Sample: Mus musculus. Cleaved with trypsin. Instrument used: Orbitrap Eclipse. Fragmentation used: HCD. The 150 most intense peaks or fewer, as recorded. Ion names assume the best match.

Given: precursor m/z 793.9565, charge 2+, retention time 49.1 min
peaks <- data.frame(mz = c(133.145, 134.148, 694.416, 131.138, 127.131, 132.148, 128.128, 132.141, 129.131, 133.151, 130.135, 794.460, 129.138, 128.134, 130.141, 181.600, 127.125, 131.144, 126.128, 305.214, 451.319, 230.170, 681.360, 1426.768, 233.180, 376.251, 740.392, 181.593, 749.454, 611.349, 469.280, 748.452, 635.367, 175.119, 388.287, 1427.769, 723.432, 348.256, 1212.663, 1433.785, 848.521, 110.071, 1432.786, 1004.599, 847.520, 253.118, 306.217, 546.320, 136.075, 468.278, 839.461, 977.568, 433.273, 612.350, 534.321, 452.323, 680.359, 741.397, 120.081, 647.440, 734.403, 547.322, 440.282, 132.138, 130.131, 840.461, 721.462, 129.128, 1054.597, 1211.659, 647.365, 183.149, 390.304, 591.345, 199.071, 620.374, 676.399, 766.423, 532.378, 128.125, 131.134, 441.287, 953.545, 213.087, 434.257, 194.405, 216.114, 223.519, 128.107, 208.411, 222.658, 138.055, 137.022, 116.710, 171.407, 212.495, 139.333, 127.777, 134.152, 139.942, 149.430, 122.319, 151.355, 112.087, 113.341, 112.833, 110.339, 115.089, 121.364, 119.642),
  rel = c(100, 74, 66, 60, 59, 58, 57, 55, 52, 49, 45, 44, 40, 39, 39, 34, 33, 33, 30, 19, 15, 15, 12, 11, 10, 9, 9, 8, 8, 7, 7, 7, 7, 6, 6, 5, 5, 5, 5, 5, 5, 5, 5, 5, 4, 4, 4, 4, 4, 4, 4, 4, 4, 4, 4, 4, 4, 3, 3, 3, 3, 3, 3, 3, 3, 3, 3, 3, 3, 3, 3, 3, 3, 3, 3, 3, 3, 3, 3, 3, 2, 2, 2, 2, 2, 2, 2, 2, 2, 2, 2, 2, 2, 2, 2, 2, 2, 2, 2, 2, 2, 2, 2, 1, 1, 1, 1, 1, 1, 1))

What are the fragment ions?
y1 +K(tmtpro) 451.319; y2 +C(cam) 611.349; y3 +E 740.392; y4 +V 839.461; y8 1211.659; b1 +(tmtpro)-A 376.251; b2 +G 433.273; b3 +T 534.321; b4 +T 635.367; b5 +L 748.452; b6 +V 847.520; a1 348.256; intact tag 305.214; reporter 126.128; reporter 127.125; reporter 127.131; reporter 128.125; reporter 128.128; reporter 128.134; reporter 129.128; reporter 129.131; reporter 129.138; reporter 130.131; reporter 130.135; reporter 130.141; reporter 131.134; reporter 131.138; reporter 131.144; reporter 132.138; reporter 132.141; reporter 132.148; reporter 133.145; reporter 133.151; reporter 134.148; reporter 134.152; intact tag 13C 306.217; y1 13C 452.323; y2 13C 612.350; y3 13C 741.397; y4 13C 840.461

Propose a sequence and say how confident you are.
1. (tmtpro)-AGTTLVEC(cam)K(tmtpro) [firm]

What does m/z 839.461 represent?
At m/z 839.461 the ion is y4, which denotes the last 4 residues (VECK), charge 1+.

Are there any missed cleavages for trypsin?
None.

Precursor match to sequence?
The error is -0.6 ppm relative to the theoretical m/z of 793.9570.